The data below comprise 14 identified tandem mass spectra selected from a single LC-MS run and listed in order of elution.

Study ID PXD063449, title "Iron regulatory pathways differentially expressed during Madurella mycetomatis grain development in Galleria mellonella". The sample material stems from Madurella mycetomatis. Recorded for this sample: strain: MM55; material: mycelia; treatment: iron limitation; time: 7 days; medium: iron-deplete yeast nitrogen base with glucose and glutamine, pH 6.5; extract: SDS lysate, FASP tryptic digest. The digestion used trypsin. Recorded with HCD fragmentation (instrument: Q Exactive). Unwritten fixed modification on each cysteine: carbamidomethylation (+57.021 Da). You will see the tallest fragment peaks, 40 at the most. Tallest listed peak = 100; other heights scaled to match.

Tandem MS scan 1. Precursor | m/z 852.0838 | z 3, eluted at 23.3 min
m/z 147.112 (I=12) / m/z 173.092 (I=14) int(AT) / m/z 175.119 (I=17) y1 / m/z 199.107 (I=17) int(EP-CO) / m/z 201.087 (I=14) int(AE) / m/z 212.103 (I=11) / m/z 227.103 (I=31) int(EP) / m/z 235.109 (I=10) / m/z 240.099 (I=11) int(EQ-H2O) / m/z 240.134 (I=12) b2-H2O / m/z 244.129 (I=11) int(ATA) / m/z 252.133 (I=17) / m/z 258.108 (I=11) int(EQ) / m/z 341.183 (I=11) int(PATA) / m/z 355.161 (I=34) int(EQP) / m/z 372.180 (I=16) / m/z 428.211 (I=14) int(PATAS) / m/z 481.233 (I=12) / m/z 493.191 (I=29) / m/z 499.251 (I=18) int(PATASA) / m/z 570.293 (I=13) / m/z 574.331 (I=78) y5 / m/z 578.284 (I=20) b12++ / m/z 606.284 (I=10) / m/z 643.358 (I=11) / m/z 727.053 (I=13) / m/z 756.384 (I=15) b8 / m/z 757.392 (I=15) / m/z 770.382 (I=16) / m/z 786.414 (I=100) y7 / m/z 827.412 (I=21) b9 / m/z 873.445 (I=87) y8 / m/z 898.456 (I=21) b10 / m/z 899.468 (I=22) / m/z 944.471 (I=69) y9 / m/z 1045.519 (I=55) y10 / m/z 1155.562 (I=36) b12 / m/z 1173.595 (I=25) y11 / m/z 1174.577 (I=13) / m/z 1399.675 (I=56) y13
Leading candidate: KEPATASAAAEQPEQTASPDANLTR, 0.90
Mods: none
Elemental formula: C105H172N32O42
Error: -0.4 ppm
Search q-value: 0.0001
Order taken from the database: K1-A8, E11-Q12, P13-E14, P19-D20, A21-T24

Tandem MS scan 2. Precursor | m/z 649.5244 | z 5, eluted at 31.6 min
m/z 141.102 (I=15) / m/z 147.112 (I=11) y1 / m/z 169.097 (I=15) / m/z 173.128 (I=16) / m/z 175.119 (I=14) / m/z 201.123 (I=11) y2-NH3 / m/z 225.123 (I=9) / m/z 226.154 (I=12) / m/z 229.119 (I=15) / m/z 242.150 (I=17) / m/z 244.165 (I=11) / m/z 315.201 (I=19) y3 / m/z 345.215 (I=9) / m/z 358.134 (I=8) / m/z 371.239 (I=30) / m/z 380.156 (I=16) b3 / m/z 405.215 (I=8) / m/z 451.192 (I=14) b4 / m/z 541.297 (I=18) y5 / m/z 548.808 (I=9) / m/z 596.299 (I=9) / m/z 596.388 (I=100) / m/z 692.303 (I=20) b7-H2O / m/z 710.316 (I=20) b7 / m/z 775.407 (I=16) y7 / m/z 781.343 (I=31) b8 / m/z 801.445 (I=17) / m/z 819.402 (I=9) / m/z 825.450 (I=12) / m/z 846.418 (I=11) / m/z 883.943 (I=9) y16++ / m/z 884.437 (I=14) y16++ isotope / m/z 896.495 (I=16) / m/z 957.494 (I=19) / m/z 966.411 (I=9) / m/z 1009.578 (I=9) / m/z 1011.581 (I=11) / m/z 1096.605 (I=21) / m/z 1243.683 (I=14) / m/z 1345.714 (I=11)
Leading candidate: [Acetyl]-AEHATTGAPALSTNIESGKFDEKAPHPEPAK, 0.90
Mods: acetylation on the N-terminus
Elemental formula: C141H219N39O49
Error: +0.4 ppm
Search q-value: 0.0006
Order taken from the database: A1-H3, T5-G7, P9-I15, E16-A24, P25-H26, P27-E28, P29-A30

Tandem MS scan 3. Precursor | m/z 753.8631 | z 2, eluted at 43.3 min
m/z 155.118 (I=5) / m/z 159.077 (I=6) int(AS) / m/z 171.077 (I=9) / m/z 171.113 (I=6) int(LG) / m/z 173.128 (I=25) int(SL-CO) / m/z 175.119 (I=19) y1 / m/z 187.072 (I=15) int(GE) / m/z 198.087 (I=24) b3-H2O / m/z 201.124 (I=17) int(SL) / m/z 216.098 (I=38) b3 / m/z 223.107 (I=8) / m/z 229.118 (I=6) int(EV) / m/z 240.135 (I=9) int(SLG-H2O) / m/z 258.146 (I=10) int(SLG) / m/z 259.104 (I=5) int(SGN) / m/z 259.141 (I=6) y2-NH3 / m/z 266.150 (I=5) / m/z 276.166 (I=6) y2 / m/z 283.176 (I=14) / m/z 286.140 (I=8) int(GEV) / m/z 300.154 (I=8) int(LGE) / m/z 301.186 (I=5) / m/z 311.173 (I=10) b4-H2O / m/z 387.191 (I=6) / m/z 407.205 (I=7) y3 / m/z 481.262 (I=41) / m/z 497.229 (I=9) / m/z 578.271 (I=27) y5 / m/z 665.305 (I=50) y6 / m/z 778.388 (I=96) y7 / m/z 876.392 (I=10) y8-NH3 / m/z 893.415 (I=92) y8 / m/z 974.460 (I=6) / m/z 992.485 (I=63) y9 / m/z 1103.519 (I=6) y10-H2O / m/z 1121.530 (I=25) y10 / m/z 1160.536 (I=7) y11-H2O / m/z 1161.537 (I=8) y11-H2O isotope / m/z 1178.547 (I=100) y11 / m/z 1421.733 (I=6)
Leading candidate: GASLGEVDLSGNMTR, 0.99
Mods: none
Elemental formula: C60H103N19O24S
Error: -1.8 ppm
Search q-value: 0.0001
Order taken from the database: G1-S3, G11-N12

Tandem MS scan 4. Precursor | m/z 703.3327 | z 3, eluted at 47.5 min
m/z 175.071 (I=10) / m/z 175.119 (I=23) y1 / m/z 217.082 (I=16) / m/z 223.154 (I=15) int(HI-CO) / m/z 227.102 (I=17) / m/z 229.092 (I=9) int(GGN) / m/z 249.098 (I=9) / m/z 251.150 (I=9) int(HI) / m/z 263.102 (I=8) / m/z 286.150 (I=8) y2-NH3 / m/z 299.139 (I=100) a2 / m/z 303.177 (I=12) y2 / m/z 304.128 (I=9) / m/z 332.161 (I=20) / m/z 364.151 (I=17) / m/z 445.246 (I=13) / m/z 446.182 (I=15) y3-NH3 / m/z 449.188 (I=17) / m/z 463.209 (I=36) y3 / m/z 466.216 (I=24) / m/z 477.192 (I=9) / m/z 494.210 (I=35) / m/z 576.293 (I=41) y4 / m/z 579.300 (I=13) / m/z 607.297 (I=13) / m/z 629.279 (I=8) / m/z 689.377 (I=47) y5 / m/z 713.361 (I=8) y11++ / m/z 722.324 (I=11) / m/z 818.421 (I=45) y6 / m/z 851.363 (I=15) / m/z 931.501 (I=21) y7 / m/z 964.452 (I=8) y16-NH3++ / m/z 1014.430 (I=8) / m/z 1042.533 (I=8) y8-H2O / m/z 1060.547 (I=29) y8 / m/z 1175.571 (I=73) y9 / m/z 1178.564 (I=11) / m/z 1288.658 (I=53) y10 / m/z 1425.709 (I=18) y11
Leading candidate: YYGGNQHIDEIELLCQR, 0.99
Mods: only the fixed ones
Elemental formula: C91H138N26O30S
Error: -1.4 ppm
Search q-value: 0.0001
Order taken from the database: Y1-Q6

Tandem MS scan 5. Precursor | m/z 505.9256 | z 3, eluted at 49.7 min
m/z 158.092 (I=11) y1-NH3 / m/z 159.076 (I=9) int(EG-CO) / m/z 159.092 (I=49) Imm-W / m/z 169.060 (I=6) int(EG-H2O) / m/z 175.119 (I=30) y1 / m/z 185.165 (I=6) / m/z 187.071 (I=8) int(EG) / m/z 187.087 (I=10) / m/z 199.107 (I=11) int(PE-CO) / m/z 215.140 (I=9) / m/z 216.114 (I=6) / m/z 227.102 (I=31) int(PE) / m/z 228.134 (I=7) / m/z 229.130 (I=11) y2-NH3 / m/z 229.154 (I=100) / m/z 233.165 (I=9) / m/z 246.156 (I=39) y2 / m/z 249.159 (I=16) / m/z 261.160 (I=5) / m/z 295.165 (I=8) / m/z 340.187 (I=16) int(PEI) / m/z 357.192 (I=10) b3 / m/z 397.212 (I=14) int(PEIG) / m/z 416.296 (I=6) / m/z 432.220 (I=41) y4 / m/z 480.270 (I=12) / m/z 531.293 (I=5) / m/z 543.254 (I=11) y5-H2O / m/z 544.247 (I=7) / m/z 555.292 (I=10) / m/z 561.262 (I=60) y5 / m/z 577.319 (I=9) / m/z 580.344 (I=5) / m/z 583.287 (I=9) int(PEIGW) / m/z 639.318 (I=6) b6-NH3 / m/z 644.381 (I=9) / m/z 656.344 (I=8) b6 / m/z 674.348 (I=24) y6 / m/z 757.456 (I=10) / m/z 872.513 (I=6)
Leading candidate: KMPEIGWLEGEAR, 0.99
Mods: none
Elemental formula: C67H106N18O20S
Error: -0.1 ppm
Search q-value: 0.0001
Order taken from the database: K1-P3, E4-G6, G10-E11

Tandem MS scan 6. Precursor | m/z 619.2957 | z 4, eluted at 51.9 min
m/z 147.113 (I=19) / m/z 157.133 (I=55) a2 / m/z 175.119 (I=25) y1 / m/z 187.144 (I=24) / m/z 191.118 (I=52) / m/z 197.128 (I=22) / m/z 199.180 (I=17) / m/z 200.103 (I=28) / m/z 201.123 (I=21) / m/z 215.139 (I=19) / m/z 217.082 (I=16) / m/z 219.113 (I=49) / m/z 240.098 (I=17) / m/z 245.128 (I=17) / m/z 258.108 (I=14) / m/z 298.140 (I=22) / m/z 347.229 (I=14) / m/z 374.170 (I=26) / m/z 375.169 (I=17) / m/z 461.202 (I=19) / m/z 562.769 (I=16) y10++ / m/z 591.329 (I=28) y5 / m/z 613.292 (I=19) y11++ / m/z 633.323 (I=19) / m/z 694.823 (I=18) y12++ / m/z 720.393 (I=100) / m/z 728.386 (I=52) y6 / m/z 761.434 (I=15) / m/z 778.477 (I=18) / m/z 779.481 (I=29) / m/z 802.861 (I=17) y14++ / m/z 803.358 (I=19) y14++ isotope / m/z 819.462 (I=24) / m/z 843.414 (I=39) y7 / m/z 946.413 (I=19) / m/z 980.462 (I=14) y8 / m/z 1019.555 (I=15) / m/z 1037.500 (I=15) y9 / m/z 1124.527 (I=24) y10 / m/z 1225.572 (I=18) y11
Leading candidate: AIDSIEQITDYTSGHDHAMTLR, 0.90
Mods: none
Elemental formula: C104H164N30O38S
Error: -0.3 ppm
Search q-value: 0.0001
Order taken from the database: A1-I8, T9-D10, A18-L21

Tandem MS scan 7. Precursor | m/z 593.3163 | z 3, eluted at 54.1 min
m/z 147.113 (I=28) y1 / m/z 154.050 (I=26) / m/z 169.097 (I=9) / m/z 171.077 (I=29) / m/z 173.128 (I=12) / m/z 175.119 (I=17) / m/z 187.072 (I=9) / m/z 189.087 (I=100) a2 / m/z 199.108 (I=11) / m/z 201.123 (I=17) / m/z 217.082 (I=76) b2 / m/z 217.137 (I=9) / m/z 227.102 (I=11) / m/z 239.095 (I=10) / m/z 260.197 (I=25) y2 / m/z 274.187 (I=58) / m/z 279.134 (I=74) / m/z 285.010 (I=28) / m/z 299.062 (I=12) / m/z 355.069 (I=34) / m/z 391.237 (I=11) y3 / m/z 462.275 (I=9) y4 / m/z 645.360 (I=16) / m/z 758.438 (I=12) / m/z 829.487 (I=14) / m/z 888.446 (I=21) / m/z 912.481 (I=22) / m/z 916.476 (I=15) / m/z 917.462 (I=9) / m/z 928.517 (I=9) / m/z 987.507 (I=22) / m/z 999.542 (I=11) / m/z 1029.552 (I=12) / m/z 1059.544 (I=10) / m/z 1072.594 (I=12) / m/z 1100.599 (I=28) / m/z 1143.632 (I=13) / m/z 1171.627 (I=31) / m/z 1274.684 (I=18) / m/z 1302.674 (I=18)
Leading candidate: SEATTISREEVLAMLK, 0.90
Mods: none
Elemental formula: C75H132N20O27S
Error: -1.2 ppm
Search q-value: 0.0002
Order taken from the database: S1-E2, A3-L12

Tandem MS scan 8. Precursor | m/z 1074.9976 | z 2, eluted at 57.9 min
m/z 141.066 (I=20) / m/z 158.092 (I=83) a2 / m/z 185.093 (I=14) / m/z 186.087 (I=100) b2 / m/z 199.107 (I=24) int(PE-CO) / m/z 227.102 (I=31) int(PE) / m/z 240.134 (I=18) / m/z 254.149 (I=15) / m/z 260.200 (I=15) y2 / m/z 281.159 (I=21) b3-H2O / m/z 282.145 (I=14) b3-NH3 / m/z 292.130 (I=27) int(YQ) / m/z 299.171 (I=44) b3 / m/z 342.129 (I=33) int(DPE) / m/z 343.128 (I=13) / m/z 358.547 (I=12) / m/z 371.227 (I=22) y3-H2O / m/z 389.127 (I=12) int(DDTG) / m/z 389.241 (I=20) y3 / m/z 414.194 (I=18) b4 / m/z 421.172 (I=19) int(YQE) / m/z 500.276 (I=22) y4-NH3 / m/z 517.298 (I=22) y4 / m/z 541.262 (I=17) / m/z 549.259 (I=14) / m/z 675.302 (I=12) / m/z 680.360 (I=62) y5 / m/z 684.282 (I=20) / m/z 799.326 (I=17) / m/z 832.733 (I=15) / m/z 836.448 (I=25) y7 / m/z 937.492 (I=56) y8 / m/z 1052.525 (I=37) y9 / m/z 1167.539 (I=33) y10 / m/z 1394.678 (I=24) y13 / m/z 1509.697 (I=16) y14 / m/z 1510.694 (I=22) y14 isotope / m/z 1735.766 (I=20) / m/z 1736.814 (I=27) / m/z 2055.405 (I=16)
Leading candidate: NAIDPEDGGLDDTGVYQELK, 0.99
Mods: none
Elemental formula: C91H141N23O37
Error: -2.4 ppm
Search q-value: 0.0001
Order taken from the database: N1-A2, P5-E6, G8-L10, G14-V15, L19-K20

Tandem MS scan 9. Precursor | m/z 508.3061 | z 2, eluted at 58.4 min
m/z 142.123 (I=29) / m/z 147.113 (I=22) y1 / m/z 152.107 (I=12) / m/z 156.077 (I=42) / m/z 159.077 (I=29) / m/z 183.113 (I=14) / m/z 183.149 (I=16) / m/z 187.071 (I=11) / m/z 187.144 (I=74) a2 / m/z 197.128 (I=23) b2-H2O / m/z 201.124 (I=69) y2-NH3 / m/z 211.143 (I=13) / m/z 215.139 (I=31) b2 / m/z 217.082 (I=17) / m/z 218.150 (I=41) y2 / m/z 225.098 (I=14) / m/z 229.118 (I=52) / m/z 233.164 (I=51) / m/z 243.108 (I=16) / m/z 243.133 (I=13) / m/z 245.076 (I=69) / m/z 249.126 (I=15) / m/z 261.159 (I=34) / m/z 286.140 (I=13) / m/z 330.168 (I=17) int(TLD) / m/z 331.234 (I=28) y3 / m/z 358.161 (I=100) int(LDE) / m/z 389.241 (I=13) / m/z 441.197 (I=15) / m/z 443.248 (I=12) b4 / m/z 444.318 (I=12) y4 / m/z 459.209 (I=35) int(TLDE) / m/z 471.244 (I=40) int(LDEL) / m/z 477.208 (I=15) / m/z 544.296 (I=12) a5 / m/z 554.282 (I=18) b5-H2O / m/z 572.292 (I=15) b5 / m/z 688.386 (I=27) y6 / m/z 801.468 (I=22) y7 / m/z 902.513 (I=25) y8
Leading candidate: ITLDELIAK, 0.99
Mods: none
Elemental formula: C46H82N10O15
Error: +1.5 ppm
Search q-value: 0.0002
Order taken from the database: none

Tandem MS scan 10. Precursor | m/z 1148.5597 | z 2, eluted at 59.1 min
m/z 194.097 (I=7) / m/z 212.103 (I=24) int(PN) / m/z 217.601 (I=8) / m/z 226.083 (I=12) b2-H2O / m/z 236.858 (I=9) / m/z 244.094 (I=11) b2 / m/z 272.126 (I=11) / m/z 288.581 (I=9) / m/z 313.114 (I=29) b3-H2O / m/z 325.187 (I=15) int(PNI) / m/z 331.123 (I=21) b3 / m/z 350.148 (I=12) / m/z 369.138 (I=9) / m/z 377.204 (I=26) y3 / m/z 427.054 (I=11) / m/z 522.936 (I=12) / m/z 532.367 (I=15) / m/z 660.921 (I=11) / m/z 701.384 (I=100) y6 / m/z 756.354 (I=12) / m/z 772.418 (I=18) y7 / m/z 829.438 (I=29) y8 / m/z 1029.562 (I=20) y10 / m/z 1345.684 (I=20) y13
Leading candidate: ENSMLTFQSTQSLGAPNITEK, 0.90
Mods: none
Elemental formula: C97H158N26O36S
Error: -0.2 ppm
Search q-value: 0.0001
Order taken from the database: E1-N2, M4-Q8, S9-Q11, S12-L13, P16-I18, T19-K21

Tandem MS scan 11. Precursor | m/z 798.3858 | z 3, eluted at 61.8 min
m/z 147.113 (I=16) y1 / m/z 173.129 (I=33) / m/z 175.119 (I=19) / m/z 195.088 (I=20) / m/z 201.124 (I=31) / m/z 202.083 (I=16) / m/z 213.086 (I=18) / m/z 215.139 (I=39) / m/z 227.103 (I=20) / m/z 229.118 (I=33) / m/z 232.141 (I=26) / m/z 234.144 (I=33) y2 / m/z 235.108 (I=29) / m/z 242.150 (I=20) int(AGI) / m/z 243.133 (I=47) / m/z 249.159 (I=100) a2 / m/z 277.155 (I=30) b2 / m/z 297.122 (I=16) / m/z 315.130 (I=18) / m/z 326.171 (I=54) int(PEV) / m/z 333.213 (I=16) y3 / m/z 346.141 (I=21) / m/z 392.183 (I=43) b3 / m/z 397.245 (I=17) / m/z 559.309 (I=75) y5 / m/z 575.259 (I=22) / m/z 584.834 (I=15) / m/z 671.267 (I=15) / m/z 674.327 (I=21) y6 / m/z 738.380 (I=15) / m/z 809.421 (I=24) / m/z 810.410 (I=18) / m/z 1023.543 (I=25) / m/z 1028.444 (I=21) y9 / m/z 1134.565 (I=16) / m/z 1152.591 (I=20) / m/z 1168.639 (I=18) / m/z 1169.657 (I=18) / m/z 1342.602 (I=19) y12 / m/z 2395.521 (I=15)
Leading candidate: YLDFTAGIAVNSLGHCDPEVSK, 0.90
Mods: only the fixed ones
Elemental formula: C105H161N27O35S
Error: -0.6 ppm
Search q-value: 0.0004
Order taken from the database: Y1-L2, F4-V10, N11-L13, G14-C16, P18-E19

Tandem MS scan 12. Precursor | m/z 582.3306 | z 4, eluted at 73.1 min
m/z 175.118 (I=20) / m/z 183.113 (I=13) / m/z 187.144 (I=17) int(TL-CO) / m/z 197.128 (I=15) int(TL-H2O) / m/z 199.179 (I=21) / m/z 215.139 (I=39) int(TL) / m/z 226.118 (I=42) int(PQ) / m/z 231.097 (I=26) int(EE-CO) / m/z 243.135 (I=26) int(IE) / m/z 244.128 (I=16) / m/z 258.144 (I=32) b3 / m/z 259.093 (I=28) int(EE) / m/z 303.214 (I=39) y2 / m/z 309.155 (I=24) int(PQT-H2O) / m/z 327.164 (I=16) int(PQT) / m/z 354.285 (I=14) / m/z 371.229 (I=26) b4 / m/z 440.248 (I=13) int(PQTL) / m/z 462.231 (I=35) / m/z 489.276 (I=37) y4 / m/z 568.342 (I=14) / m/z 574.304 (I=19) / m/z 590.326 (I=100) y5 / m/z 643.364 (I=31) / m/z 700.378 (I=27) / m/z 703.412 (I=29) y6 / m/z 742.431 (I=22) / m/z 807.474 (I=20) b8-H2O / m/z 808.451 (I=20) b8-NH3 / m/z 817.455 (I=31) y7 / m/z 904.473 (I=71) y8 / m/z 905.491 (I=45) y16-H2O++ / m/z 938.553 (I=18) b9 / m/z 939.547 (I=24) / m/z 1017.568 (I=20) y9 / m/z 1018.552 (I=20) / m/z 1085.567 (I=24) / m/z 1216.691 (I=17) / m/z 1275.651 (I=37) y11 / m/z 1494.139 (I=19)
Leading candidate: SGLIKPQTLIEELSNLTADRK, 0.99
Mods: none
Elemental formula: C101H176N28O34
Error: +1.3 ppm
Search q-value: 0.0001
Order taken from the database: S1-L3, K5-L9, A18-D19, R20-K21

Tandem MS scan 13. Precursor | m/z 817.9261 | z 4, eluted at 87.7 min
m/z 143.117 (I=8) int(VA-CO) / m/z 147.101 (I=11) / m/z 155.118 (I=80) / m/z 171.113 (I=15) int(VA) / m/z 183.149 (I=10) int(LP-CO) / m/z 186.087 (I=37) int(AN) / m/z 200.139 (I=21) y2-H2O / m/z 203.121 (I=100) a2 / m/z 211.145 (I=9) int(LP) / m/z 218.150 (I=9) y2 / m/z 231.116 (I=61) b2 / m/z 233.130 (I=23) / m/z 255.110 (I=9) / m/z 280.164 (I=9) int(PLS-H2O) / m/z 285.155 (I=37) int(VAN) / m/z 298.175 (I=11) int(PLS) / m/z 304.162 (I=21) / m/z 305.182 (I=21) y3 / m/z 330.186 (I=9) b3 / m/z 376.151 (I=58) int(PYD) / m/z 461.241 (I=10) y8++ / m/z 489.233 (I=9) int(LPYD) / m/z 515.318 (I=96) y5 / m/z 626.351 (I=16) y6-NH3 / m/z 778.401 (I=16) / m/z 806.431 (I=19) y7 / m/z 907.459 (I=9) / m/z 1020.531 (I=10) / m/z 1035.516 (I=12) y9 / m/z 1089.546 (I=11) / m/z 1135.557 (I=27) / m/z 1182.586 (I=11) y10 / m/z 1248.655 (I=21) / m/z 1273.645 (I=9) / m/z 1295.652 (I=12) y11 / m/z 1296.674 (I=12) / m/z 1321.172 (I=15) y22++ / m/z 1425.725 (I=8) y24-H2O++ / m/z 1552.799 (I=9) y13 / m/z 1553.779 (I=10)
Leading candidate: VMVANLPYDLTEEKLKELFNDYQPLSAK, 0.90
Mods: none
Elemental formula: C149H234N34O46S
Error: +0.5 ppm
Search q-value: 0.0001
Order taken from the database: V1-M2, A4-L6, P7-L15, K16-E17, Y22-Q23, P24-L25, A27-K28

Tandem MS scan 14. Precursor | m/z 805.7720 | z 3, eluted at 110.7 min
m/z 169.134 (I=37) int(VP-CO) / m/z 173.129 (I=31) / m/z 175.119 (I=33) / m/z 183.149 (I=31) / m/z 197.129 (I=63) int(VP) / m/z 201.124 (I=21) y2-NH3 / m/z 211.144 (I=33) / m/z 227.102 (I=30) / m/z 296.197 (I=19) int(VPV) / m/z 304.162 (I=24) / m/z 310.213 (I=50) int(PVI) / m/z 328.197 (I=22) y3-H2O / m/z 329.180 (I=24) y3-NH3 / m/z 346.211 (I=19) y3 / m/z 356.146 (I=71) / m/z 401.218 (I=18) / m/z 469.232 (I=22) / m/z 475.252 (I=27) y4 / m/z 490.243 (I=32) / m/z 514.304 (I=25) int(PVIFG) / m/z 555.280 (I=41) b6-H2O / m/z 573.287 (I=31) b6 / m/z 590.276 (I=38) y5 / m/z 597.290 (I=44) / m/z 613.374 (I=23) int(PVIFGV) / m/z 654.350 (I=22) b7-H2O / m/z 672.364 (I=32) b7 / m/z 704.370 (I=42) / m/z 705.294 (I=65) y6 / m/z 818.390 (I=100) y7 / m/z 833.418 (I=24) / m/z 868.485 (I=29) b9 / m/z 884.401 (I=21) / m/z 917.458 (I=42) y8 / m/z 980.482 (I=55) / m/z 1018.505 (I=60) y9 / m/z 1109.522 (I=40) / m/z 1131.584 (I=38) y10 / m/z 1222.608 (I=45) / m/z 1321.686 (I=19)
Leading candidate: VSLDTGVPVIFGVLTVLDDEQAK, 0.99
Mods: none
Elemental formula: C109H179N25O36
Error: -0.1 ppm
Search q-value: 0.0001
Order taken from the database: V1-G6, P8-V9, I10-V13, Q21-K23